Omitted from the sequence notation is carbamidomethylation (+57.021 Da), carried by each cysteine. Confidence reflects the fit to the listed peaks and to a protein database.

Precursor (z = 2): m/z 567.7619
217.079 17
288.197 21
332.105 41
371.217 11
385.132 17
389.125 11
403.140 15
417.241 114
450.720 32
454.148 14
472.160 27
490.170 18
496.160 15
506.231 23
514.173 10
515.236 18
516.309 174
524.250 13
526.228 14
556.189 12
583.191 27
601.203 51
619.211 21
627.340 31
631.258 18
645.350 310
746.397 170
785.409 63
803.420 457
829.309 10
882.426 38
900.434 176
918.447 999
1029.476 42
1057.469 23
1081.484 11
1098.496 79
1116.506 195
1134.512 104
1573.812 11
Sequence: SEDGTEVEIR
Probability correct: 99%
Mods: none
Molecular formula: C45H75N13O21
Calculated mass: 1133.5200 Da
Explained intensity: 85%
Bonds covered: 8 of 9
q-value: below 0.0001
Source protein: Eukaryotic translation initiation factor 3 subunit F (PDIGIT_LOCUS11148, A0A9W4UKT9)
Measured neutral mass: 1133.509 Da
Stretches of unproven order: I9-R10
Assigned peaks: {"217.079": "b2+", "288.197": "y2+", "332.105": "b3+", "389.125": "b4+", "403.140": "internal EDGT", "417.241": "y3+", "450.720": "y8-H2O++", "472.160": "b5-H2O+", "490.170": "b5+", "515.236": "y9-H2O++", "516.309": "y4+", "524.250": "y9++", "601.203": "b6-H2O+", "619.211": "b6+", "627.340": "y5-H2O+", "645.350": "y5+", "746.397": "y6+", "785.409": "y7-H2O+", "803.420": "y7+", "829.309": "b8-H2O+", "900.434": "y8-H2O+", "918.447": "y8+", "1029.476": "y9-H2O+", "1134.512": "precursor+"}

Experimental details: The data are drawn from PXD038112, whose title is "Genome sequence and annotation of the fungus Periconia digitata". The sample originates from Periconia digitata. Conditions of this sample: strain: Y3 (CNCM I-4278); material: mycelium. Cleavage enzyme: trypsin. Spectra from timsTOF Pro.